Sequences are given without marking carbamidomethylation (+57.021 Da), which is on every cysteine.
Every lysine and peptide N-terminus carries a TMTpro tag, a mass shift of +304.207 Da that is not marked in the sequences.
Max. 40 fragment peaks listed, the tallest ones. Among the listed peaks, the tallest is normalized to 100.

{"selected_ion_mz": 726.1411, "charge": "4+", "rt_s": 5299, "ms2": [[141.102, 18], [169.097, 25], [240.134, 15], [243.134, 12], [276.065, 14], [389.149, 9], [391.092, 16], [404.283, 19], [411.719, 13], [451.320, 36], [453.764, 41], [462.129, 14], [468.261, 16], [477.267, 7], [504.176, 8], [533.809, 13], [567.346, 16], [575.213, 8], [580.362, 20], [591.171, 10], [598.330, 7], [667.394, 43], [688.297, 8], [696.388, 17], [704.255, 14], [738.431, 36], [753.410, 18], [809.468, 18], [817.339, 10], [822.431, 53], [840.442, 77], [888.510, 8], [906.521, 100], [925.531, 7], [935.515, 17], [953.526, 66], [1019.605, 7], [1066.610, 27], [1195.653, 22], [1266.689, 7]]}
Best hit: VYEGSILEADCDILIPAASEK
Est. probability: 99%
Modified residues: only the fixed ones | Elemental formula: C116[13C]14H211N25[15N]4O42S | Precursor error: +0.5 ppm | Backbone bonds with an ion: 16 of 20 | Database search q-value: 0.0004 | Protein's organism: Mus musculus | Residues the ladder does not order: D10-L14
Matched peaks: 451.320 y1; 580.362 y2; 667.394 y3; 738.431 y4; 809.468 y5; 906.521 y6; 453.764 y6++; 1019.605 y7; 404.283 b1; 567.346 b2; 696.388 b3; 753.410 b4; 840.442 b5; 953.526 b6; 1066.610 b7; 1195.653 b8; 1266.689 b9; 888.510 y6-H2O; 822.431 b5-H2O; 935.515 b6-H2O; 925.531 a6; 141.102 internal-PA-CO; 169.097 internal-PA; 240.134 internal-PAA; 243.134 internal-LE; 276.065 internal-DC; 389.149 internal-CDI; 391.092 internal-DCD; 462.129 internal-ADCD; 504.176 internal-DCDI

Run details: Species listed for the study: Acyrthosiphon pisum and Mus musculus. The sample: material: tissue membrane protein fraction (pooled TMT mix of six tissues); tmt channels: kidney, heart, brain, liver, brown adipose tissue, white adipose tissue (2 replicates each), tissue mixture; extract: SDC-ACE enriched de-palmitoylated peptides; method: TMTpro labelling, high pH RP fractionation, Orbitrap Exploris 480, HCD; fraction: high pH fraction 04. The sample was digested using trypsin. MS/MS fragmentation: HCD.